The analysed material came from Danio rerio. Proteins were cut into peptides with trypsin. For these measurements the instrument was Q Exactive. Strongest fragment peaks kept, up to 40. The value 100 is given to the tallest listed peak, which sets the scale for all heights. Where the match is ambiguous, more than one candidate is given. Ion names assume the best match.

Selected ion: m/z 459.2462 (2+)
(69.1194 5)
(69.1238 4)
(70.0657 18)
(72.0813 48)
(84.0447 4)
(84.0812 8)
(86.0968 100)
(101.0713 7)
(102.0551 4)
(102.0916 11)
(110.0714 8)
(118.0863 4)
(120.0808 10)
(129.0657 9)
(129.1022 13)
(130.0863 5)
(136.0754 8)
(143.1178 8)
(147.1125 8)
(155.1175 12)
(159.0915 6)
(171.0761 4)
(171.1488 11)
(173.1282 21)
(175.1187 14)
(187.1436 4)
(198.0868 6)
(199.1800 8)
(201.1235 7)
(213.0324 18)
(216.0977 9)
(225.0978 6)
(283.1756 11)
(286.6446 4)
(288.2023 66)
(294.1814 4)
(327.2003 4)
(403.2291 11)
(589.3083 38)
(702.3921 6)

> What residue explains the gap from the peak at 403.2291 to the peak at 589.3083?
Here the gap is 186.0792, a match for tryptophan (W) with its residue mass of 186.0793.

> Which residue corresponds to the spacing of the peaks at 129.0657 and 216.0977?
The spacing of 87.0320 matches serine (S), whose residue mass is 87.0320.

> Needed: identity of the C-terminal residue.
Arginine, symbol R.

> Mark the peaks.
175.1187 = y1, 288.2023 = y2, 403.2291 = y3, 589.3083 = y4, 702.3921 = y5, 129.0657 = b2, 216.0977 = b3, 286.6446 = y4-17^2, 198.0868 = b3-18, 101.0713 = a2, 173.1282 = internal SI-28, 201.1235 = internal SI, 86.0968 = Imm-L/I, 159.0915 = Imm-W

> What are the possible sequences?
1. AGSIWDLR (very high)

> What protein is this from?
Heterogeneous nuclear ribonucleoprotein R (hnrnpr, Q7SZC9), residues 193 to 200.

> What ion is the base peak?
m/z: 86.0968 | Ion: Imm-L/I | Description: the immonium ion of leucine or isoleucine

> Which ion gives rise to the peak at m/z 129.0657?
The peak at m/z 129.0657 is b2: the first 2 residues (AG), charge 1+.